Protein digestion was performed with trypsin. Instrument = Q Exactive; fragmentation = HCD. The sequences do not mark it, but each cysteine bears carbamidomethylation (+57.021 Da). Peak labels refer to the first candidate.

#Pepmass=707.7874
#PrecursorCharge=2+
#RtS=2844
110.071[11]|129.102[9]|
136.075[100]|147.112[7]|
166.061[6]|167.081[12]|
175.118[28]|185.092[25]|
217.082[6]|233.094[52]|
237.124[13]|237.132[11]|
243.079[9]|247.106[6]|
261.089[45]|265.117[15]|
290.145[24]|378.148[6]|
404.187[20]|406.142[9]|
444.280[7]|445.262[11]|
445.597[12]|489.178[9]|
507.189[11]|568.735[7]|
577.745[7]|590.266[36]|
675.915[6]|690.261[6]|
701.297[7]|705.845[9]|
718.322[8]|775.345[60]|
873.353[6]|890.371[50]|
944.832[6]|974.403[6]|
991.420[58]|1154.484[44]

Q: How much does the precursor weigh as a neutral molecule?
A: 1413.560 Da, found by subtracting 1.00728 from the m/z and multiplying the difference by 2.

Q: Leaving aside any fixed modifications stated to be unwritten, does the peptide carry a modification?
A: No, there is none to report.

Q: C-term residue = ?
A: Arginine (R).

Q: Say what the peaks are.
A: y1 = 175.12; y2 = 290.15; y3 = 404.19; y4 = 590.27; y5 = 718.32; y6 = 775.35; y7 = 890.37; y8 = 991.42; y9 = 1154.48; y9^2 = 577.75; b2 = 261.09; y5-NH3 = 701.30; y7-NH3 = 873.35; y9-H2O^2 = 568.74; b2-H2O = 243.08; b3-H2O = 406.14; b4-H2O = 507.19; a2 = 233.09; int(TD) = 217.08; int(YT-CO) = 237.12; int(YT-H2O) = 247.11; int(YT) = 265.12; imm Y = 136.08

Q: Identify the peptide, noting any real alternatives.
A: EMYTDGQWNDR, probability 0.99

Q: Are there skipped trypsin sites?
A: Count: 0.

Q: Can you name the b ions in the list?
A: b2.

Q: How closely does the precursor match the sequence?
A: Theoretical m/z 707.7882; mass error -1.2 ppm.

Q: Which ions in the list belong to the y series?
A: y1, y2, y3, y4, y5, y6, y7, y8 and y9.